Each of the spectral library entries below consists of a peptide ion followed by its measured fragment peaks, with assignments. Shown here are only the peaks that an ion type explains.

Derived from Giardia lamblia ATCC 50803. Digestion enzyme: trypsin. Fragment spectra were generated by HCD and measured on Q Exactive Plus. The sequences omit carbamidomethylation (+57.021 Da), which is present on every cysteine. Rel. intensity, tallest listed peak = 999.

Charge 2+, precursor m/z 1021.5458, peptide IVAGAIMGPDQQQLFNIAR
175.119 158 y1
185.165 110 a2
200.103 106 int(AGA)
213.087 80 int(PD)
213.159 90 b2
228.134 115 int(NI)
246.156 161 y2
299.171 115 int(NIA)
313.187 387 int(AGAI)
341.219 78 b4
384.262 79 a5
412.254 528 b5
525.337 95 b6
693.865 80 y12 2+
861.496 107 y7
1013.039 82 precursor-NH3 2+
1329.673 579 y11
1386.725 999 y12
1517.750 771 y13
1630.845 160 y14
Confidence: confident

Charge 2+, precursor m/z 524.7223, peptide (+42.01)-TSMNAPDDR
74.061 795 T immonium
87.056 408 N immonium
88.040 463 D immonium
104.053 840 M immonium
158.092 179 y1-NH3
175.119 999 y1
213.087 533 b2-H2O
290.146 602 y2
502.225 613 y4
573.261 333 y5
687.307 660 y6
Confidence: confident

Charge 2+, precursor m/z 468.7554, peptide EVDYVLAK
72.081 687 V immonium
84.045 129 E-H2O immonium
84.081 269 K-NH3 immonium
86.097 999 L/I immonium
88.040 82 D immonium
101.108 69 K immonium
102.055 110 a1
129.102 691 y1-H2O
130.086 252 y1-NH3
136.076 915 Y immonium
147.113 950 y1
200.139 51 y2-H2O
201.123 300 a2
211.107 178 b2-H2O
213.159 47 int(VL)
218.150 252 y2
251.103 119 int(DY-CO)
279.097 87 int(DY)
326.135 72 b3-H2O
331.233 291 y3
378.164 119 int(VDY)
430.303 191 y4
489.197 45 b4-H2O
491.253 41 int(DYVL)
593.367 99 y5
708.391 193 y6
Confidence: confident

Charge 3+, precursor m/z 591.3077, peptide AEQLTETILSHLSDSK
129.102 816 y1-H2O
130.086 320 y1-NH3
147.113 651 y1
173.092 914 a2
201.087 699 b2
217.118 442 y2-NH3
234.145 999 y2
314.207 588 int(ILS)
329.145 435 b3
549.285 322 y5
654.311 219 b6-H2O
665.848 257 y12 2+
722.396 229 y13 2+
773.378 611 b7
886.467 581 b8
1100.597 263 y10
Confidence: confident